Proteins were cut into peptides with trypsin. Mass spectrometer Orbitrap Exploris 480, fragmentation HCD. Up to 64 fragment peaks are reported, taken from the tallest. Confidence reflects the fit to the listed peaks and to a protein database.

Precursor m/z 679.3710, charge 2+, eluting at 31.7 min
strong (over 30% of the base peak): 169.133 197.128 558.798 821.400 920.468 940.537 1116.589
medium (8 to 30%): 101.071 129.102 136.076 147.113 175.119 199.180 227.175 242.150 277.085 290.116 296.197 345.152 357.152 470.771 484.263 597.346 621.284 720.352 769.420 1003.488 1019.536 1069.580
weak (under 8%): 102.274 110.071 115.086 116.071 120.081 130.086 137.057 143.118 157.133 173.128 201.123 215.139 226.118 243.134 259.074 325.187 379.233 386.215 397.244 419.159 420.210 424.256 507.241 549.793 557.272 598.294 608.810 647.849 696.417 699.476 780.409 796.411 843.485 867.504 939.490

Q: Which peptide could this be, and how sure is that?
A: AGIPVVTVNSGSEK
Probability: 99%

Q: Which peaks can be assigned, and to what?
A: 147.113 is y1+ +K; 420.210 is y4+ +GSE; 507.241 is y5+ +S; 621.284 is y6+ +N; 720.352 is y7+ +V; 821.400 is y8+ +T; 920.468 is y9+ +V; 1019.536 is y10+ +V; 1116.589 is y11+ +P; 558.798 is y11++; 242.150 is b3+ +AGI; 129.102 is y1-H2O+; 130.086 is y1-NH3+; 549.793 is y11-H2O++; 101.071 is a2+; 169.133 is internal PV-CO; 173.128 is internal VT-CO; 197.128 is internal PV; 201.123 is internal VT; 296.197 is internal PVV; 397.244 is internal PVVT